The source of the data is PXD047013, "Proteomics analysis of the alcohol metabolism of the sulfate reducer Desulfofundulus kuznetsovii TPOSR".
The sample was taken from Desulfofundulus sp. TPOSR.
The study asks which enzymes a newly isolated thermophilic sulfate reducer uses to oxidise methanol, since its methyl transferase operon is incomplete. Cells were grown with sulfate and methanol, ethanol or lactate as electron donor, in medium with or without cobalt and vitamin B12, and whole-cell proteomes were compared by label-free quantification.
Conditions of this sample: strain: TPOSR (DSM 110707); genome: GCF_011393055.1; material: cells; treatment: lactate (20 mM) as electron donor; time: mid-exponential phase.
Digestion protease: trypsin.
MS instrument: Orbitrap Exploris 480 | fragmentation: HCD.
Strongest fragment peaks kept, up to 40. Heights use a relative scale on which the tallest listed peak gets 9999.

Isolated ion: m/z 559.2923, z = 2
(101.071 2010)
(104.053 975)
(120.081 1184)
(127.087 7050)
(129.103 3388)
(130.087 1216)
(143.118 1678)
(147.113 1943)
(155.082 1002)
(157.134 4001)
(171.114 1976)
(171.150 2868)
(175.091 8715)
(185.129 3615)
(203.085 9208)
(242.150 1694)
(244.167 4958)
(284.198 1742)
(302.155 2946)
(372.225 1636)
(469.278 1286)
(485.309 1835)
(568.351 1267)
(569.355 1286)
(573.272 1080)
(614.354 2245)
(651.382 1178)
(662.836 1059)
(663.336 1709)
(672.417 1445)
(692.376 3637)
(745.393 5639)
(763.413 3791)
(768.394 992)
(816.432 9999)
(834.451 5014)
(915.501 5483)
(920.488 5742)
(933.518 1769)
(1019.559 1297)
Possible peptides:
#1 AMVAMELGAPK (prob. 99%)
Modified residues: none
Elemental formula: C48H84N12O14S2
Calculated monoisotopic mass: 1116.5671 Da
From protein: Precorrin-8X methylmutase /cobalt-precorrin 8 methylmutase (SAMN02745219_00947, A0A1M6DKG9)
Residues: 116-126
Explained peaks: 104.053 M immonium; 129.103 y1-H2O; 130.087 y1-NH3; 143.118 internal-VA-CO; 147.113 y1; 171.114 internal-VA; 175.091 a2; 203.085 b2; 242.150 internal-LGA; 244.167 y2; 302.155 b3; 372.225 y4; 485.309 y5; 614.354 y6; 745.393 y7; 816.432 y8; 915.501 y9